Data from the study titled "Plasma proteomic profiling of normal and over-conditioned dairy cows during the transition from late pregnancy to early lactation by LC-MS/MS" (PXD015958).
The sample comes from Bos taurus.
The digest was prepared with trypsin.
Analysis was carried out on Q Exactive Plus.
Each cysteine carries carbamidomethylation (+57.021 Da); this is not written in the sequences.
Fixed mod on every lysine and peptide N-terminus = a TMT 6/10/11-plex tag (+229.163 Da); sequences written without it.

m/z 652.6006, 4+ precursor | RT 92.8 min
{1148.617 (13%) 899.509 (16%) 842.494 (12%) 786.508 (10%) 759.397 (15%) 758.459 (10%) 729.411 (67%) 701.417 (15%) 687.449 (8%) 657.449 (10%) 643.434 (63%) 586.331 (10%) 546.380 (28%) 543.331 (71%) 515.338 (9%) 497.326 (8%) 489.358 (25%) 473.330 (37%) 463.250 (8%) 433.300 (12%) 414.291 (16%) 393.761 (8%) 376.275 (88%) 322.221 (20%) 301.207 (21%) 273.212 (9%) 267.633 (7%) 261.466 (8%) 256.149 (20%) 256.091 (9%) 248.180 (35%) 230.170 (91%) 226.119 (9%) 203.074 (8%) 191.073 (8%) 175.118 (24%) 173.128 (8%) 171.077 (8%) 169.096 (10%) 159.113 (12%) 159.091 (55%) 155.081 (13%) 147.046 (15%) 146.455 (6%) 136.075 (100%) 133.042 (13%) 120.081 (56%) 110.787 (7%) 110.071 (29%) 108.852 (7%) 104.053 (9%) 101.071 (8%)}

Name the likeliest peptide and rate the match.
ALEWLGSIDTGGNSGYNPGLK 99%

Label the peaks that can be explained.
136.075 → imm. Y
230.170 → whole tag
376.275 → y(1)
543.331 → b(3)
729.411 → b(4)
643.434 → y(4)
159.091 → imm. W
546.380 → y(3)
489.358 → y(2)
301.207 → b(1)
322.221 → y(4)(2+)
414.291 → b(2)
899.509 → b(6)
701.417 → a(4)
155.081 → internal PG
842.494 → b(5)
515.338 → a(3)
273.212 → a(1)

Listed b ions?
b1, b2, b3, b4, b5 and b6.

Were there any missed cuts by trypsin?
Zero missed sites.

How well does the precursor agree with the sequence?
theoretical_mz=652.6009; error=-0.5 ppm.